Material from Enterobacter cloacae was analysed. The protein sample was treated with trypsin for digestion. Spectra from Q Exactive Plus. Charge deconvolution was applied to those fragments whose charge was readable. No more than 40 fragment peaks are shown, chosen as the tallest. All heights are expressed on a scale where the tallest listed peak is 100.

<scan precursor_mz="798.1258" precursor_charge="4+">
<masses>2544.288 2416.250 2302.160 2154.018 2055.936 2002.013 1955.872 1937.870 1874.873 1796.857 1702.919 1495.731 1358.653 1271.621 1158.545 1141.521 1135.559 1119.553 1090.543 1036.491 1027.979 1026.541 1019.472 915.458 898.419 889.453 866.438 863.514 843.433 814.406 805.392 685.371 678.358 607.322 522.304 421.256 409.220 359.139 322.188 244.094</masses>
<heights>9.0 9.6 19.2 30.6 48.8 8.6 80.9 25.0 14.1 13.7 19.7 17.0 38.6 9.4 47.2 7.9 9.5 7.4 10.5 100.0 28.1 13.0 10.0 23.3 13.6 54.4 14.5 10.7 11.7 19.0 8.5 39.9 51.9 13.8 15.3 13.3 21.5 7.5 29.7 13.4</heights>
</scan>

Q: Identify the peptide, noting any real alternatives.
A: ALHVGEAPNM(ox)VVC(cam)WGGHSINETEYLYAR
ID confidence: 99%

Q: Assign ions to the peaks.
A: 409.22 -> y3, 522.30 -> y4, 685.37 -> y5, 814.41 -> y6, 915.46 -> y7, 1158.55 -> y9, 1271.62 -> y10, 1358.65 -> y11, 1495.73 -> y12, 805.39 -> y14^2, 898.42 -> y15^2, 1955.87 -> y16, 1027.98 -> y17^2, 2154.02 -> y18, 322.19 -> b3, 421.26 -> b4, 607.32 -> b6, 678.36 -> b7, 889.45 -> b9, 1036.49 -> b10, 1135.56 -> b11, 1141.52 -> y9-NH3, 1937.87 -> y16-H2O, 1019.47 -> b10-NH3, 244.09 -> internal NE, 359.14 -> internal PNM(ox)

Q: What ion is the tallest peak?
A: mz=1036.491; ion=b10; description=the first 10 residues (ALHVGEAPNM), charge 1+